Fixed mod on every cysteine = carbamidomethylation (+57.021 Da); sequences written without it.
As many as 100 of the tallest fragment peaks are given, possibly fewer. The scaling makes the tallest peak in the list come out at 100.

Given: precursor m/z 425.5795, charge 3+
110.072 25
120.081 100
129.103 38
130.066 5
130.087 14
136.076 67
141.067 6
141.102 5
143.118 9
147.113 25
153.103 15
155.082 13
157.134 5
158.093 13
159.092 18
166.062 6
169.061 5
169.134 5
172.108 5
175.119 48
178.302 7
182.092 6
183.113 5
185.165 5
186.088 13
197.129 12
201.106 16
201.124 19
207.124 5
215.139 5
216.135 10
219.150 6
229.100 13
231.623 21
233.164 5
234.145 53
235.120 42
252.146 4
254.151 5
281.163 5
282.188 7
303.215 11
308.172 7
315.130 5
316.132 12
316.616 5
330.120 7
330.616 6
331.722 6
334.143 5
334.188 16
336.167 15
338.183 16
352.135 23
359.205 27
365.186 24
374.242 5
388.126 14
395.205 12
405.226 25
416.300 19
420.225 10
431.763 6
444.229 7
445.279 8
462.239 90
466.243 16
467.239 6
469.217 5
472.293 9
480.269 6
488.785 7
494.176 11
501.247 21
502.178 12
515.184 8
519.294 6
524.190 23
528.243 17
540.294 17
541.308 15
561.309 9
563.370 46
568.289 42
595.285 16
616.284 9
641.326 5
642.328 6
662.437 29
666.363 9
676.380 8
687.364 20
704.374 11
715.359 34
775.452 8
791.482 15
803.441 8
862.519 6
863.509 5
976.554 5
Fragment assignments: 175.119 y1; 303.215 y2; 416.300 y3; 563.370 y4; 282.188 y4^2; 662.437 y5; 331.722 y5^2; 791.482 y6; 862.519 y7; 431.763 y7^2; 976.554 y8; 488.785 y8^2; 158.093 y1-17; 480.269 y8-17^2; 182.092 b2-18; 281.163 b3-18; 395.205 b4-18; 466.243 b5-18; 595.285 b6-18; 172.108 a2; 315.130 internal NAE; 120.081 F immonium
Peptide matches:
1) QAVNAEVFLKR 0.99
Theoretical neutral mass: 1273.7143 Da
Mass error: +1.9 ppm
Matched intensity: 25%
Backbone bonds with an ion: 8 of 10

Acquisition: Protein digestion was performed with trypsin. Spectra were recorded on Orbitrap Fusion Lumos using HCD fragmentation.